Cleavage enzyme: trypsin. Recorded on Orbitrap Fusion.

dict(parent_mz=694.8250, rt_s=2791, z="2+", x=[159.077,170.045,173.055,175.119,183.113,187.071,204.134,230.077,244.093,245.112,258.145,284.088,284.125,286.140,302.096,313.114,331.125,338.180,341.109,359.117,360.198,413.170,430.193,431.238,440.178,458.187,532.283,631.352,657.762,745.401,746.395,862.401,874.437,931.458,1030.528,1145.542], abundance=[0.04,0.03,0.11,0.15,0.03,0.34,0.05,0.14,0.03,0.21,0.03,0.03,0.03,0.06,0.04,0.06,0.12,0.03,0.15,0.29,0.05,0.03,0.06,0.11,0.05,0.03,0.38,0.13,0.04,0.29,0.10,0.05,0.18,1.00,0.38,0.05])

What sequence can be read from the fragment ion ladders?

Precursor at m/z 694.8250 and 2+, hence neutral mass 1387.635 Da.

y series, reading in from the C-terminus, initial value water plus a proton (19.018):
y1 175.119: +156.101 = R
y3 360.198: +185.079 = tentatively A + N, or G + Q, order unknown
y4 431.238: +71.040 = A
y5 532.283: +101.045 = T
y6 631.352: +99.069 = V
y7 745.401: +114.049 = N
y8 874.437: +129.036 = E
y9 931.458: +57.021 = G
y10 1030.528: +99.070 = V
Delta mass, final y ion to intact peptide (MH+): 358.11 = a gap that this step does not resolve

Start at 1.007 (a proton) and follow the b series from the N-terminus:
b2 173.055: +172.048 = tentatively D + G, order unknown
b3 230.077: +57.022 = G
b4 359.117: +129.040 = E
b5 458.187: +99.070 = V

These steps get as far as [172.048]GEVGENVTA[185.079]R, leaving the gaps open.

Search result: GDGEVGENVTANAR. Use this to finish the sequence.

- GD: calculated 172.048, observed 172.048
- NA: calculated 185.080, observed 185.079
Total: 1387.633 Da calculated, 1387.635 Da from the precursor.

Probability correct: 0.99
Peak labels: 159.077 -> internal GE-CO | 173.055 -> b2+ | 175.119 -> y1+ | 187.071 -> internal GE | 230.077 -> b3+ | 244.093 -> internal EN | 284.088 -> internal DGE-H2O | 286.140 -> internal GEV | 302.096 -> internal DGE | 331.125 -> a4+ | 341.109 -> b4-H2O+ | 359.117 -> b4+ | 360.198 -> y3+ | 430.193 -> a5+ | 431.238 -> y4+ | 440.178 -> b5-H2O+ | 458.187 -> b5+ | 532.283 -> y5+ | 631.352 -> y6+ | 745.401 -> y7+ | 874.437 -> y8+ | 931.458 -> y9+ | 1030.528 -> y10+